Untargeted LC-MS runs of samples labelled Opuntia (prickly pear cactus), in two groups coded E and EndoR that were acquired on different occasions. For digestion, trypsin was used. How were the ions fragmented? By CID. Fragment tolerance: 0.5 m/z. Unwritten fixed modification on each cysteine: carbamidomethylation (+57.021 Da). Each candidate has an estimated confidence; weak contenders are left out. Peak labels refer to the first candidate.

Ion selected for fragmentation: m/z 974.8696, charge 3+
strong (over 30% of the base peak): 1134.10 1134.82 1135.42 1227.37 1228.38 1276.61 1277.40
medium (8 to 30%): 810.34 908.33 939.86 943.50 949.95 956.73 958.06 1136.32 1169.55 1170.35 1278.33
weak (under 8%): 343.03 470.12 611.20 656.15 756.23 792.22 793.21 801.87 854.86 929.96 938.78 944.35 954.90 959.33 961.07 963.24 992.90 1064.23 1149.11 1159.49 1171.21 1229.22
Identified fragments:
756.23  y6+
943.50  y17++
992.90  y18++
1134.10  y21++
1169.55  y22++
1227.37  y23++
1276.61  y24++
470.12  b5+
656.15  b7+
611.20  y5-NH3+
908.33  y26+++ or y16++
Suggested sequence: ISGIVDAPNAVATLAIPTSIFDQDIRPK 90%
PTMs: none
Elemental formula: C131H216N34O41
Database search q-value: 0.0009
Measured neutral mass: 2921.587 Da
Residues whose order the peaks leave open: I1-I4, P8-A10, A12-D22, Q23-K28